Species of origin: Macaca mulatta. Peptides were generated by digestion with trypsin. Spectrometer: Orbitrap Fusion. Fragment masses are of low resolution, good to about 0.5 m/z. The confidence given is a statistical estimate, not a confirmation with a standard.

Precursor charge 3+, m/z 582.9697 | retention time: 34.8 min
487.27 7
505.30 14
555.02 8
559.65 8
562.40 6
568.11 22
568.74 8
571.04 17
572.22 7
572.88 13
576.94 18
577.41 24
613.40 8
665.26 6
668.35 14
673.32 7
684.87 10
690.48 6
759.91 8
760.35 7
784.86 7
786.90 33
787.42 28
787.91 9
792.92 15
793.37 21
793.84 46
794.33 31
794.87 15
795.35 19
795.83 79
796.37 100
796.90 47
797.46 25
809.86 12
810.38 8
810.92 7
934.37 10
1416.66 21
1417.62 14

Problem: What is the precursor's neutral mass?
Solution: 1745.887 Da, calculated as (m/z − 1.00728) × 3.

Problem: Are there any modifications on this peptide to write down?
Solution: Yes, the peptide is modified: a TMTpro tag on the N-terminus.

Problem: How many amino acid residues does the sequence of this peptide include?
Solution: It contains 12 residues.

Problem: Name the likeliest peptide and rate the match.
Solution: {"(tmtpro)-ISYQSSSTEERR": "almost certain"}

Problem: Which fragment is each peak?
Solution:
796.37 → b4
786.90 → b11++
1416.66 → b10
576.94 → precursor-H2O+++
571.04 → b8-H2O++
668.35 → b3
505.30 → b2
1417.62 → b10 isotope
934.37 → y8-NH3
673.32 → y5-NH3
760.35 → y6-NH3
487.27 → b2-H2O
665.26 → y11++
690.48 → y5